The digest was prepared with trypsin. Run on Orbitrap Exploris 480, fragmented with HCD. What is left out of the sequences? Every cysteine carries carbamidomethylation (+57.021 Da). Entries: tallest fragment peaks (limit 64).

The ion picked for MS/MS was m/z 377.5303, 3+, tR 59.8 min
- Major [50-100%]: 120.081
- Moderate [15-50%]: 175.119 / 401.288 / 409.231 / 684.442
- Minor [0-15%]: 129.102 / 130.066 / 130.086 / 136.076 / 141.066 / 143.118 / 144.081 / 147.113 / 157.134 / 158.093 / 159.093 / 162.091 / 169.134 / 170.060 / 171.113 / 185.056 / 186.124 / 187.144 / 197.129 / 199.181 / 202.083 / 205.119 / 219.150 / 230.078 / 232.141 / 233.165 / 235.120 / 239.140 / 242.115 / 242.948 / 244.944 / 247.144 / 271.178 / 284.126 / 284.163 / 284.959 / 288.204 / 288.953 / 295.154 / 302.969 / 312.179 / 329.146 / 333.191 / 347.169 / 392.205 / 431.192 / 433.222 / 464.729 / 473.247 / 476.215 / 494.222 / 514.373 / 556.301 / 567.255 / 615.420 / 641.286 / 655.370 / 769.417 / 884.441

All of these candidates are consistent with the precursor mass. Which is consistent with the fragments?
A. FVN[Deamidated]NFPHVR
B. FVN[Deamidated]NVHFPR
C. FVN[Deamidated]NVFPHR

C, peptide FVN[Deamidated]NVFPHR.

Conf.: 85%
Could also be: FVNN[Deamidated]VFPHR (15%)
Interpreted peaks under the best match: 120.081 imm F; 158.093 y1-NH3; 175.119 y1; 202.083 N[Deamidated]N-CO internal; 205.119 y3^2; 219.150 a2; 230.078 N[Deamidated]N internal; 235.120 PH internal; 247.144 b2; 295.154 y2-NH3; 312.179 y2; 329.146 VN[Deamidated]N internal; 392.205 y3-NH3; 409.231 y3; 476.215 b4; 556.301 y4; 655.370 y5; 769.417 y6; 884.441 y7